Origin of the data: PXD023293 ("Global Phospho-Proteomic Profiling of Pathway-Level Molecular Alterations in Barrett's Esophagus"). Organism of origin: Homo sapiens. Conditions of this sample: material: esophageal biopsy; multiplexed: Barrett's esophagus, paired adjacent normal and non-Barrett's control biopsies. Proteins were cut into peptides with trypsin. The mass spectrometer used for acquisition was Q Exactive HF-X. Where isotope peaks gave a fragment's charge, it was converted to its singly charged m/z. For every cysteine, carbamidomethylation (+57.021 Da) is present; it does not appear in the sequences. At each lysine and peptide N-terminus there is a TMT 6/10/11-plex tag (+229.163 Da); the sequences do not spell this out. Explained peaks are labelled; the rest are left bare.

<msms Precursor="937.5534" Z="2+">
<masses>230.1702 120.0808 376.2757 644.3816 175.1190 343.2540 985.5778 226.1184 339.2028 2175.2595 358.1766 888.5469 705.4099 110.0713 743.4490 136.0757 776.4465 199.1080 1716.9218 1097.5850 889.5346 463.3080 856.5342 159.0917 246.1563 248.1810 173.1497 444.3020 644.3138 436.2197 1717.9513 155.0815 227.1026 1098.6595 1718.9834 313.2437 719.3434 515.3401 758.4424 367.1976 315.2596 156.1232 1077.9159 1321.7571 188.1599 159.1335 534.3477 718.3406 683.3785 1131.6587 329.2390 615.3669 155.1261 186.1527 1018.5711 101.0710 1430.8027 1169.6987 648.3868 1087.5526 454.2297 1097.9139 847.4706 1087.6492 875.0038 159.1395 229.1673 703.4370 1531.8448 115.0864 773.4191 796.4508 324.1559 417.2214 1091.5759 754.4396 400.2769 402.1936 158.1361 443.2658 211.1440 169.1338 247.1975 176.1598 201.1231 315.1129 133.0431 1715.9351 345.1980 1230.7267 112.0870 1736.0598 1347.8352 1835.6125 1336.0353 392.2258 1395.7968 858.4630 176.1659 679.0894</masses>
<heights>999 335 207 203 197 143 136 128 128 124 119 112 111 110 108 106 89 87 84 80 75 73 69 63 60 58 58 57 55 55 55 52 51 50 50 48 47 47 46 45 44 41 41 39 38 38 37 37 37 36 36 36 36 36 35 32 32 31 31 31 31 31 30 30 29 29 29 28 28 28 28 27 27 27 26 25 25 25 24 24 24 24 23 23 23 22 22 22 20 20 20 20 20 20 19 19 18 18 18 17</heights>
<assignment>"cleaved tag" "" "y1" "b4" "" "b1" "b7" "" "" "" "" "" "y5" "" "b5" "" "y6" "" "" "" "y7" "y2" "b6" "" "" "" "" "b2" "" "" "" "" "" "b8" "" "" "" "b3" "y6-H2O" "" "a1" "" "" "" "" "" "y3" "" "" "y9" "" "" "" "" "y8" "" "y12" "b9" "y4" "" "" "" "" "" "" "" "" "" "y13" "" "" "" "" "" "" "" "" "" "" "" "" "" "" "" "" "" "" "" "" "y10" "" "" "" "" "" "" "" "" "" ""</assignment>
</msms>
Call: LTAEVLELAGNASK - very strong, 99%
Bonds covered: 13 of 13
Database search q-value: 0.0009
Observed mass: 1873.092 Da
Specificity: one end was not made by the enzyme
Residues whose order the peaks leave open: none